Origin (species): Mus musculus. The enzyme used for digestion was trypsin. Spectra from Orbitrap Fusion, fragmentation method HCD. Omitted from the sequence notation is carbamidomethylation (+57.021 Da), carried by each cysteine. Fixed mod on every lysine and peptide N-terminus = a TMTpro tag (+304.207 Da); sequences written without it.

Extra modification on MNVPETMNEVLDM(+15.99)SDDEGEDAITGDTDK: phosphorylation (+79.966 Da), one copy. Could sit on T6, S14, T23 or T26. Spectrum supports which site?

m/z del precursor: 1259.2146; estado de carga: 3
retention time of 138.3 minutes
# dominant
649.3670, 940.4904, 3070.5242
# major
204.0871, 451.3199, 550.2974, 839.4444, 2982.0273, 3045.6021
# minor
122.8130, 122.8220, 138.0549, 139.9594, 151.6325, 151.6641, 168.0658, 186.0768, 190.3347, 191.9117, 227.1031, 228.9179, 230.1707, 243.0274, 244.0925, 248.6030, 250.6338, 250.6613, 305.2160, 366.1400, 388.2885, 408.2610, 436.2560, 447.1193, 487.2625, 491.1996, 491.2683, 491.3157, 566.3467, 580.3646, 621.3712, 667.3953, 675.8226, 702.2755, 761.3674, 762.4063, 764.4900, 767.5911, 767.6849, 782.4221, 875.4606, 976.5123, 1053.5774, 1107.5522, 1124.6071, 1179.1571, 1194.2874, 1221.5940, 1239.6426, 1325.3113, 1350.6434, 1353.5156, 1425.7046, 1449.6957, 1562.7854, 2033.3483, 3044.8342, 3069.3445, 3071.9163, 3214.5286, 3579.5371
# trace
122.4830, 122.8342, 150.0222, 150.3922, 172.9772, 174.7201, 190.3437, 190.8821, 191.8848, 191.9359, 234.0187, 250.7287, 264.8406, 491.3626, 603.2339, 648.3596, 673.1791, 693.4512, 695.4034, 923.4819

Position of the modification: S14. Written out: MNVPETMNEVLDM(+15.99)S(+79.97)DDEGEDAITGDTDK. S14 accounts for b6 at 976.5123, b9 at 1350.6434 and b10 at 1449.6957, which T6 cannot do. Looking at y6 at 940.4904, y7 at 1053.5774 and y8 at 1124.6071, the match is with S14, not with T23. There is a fit between y3 at 667.3953, y5 at 839.4444 and y6 at 940.4904 and S14, and none between y3 at 667.3953, y5 at 839.4444 and y6 at 940.4904 and T26.

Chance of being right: 99%
Matched peaks: 227.1031 = internal-PE; 244.0925 = internal-NE; 305.2160 = tag ion; 408.2610 = a1; 436.2560 = b1; 451.3199 = y1; 550.2974 = b2; 566.3467 = y2; 621.3712 = a3; 649.3670 = b3; 667.3953 = y3; 702.2755 = internal-PETMNE; 782.4221 = y4; 839.4444 = y5; 875.4606 = b5; 940.4904 = y6; 976.5123 = b6; 1053.5774 = y7; 1107.5522 = b7; 1124.6071 = y8; 1221.5940 = b8; 1239.6426 = y9; 1350.6434 = b9; 1425.7046 = y11; 1449.6957 = b10; 1562.7854 = b11